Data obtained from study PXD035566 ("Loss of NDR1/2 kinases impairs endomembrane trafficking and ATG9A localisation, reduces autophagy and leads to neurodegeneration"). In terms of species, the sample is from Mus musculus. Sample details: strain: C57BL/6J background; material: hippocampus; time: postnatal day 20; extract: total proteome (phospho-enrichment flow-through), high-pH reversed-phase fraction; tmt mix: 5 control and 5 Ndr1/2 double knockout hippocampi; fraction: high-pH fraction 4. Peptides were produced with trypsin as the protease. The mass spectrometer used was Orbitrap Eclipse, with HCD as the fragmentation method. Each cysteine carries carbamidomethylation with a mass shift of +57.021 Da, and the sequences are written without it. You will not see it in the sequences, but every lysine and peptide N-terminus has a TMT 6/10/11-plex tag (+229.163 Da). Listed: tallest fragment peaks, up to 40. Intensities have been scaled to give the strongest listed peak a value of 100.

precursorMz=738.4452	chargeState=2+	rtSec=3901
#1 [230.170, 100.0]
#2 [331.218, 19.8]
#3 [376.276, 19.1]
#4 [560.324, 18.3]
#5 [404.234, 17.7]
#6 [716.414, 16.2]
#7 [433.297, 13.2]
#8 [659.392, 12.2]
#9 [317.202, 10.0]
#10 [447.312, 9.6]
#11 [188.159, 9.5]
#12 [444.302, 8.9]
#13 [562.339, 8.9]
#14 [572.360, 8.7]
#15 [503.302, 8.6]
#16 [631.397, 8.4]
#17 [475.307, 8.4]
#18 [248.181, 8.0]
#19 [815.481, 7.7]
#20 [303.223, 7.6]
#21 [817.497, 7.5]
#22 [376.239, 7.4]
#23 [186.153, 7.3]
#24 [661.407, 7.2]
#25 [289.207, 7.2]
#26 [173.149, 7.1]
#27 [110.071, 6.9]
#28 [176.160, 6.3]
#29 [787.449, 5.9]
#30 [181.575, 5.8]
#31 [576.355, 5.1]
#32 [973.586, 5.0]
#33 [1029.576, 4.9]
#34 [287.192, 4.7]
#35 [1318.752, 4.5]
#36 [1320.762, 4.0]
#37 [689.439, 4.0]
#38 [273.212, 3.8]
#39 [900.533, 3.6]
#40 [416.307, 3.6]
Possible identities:
- SSVGVGVVEGK [confident, 99%]
Mass error: -0.2 ppm
Intensity explained: 65%
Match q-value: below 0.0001
Protein: Kelch-like protein 3 (Klhl3, E0CZ16)
Position in protein: 432-442
Neutral mass: 1474.876 Da
Annotated peaks:
230.170,whole tag
289.207,a1+
317.202,b1+
376.239,a2+
376.276,y1+
404.234,b2+
433.297,y2+
475.307,a3+
503.302,b3+
560.324,b4+
562.339,y3+
631.397,a5+
659.392,b5+
661.407,y4+
716.414,b6+
815.481,b7+
817.497,y6+
973.586,y8+